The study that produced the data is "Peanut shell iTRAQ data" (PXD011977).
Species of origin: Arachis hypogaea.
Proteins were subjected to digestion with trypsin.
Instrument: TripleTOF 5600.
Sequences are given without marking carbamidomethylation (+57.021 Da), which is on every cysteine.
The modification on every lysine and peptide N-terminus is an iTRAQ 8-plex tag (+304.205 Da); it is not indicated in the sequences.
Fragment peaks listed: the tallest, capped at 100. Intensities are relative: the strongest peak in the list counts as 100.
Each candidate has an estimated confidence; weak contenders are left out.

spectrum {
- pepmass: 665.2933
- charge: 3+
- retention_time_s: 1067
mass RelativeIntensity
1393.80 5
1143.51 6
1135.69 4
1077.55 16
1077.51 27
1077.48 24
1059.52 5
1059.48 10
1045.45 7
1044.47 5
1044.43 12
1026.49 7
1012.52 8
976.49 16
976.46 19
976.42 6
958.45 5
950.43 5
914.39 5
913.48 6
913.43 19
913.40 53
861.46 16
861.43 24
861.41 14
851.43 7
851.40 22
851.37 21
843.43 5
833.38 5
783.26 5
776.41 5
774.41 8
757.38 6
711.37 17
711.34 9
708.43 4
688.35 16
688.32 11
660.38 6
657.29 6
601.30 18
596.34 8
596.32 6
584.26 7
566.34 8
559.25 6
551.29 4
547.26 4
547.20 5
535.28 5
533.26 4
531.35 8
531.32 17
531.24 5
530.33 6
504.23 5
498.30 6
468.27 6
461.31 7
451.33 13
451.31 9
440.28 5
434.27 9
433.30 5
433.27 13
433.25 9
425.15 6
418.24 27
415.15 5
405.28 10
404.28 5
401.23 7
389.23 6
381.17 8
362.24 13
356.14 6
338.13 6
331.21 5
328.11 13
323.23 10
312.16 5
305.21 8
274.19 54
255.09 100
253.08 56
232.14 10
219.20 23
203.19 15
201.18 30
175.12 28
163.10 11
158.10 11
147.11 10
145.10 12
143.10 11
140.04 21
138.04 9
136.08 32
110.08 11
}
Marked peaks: 175.12 = y1 +R, 274.19 = y2 +V, 601.30 = y5 +PDD, 688.32 = y6 +S, 851.40 = y7 +Y, 362.24 = b1 +G, 433.27 = b2 +A, 596.34 = b3 +Y, 711.37 = b4 +D, 913.43 = b6 +SD, 1044.47 = b7 +M, 584.26 = y5-NH3, 833.38 = y7-H2O, 405.28 = a2, 136.08 = imm(Y)
First choice: GAYDSDMVYSPDDVR
Reliability: very strong, 99%
Precursor error: -23.1 ppm
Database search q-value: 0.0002
Precursor neutral mass: 1992.858 Da
Residues whose order the peaks leave open: S5-D6, P11-D13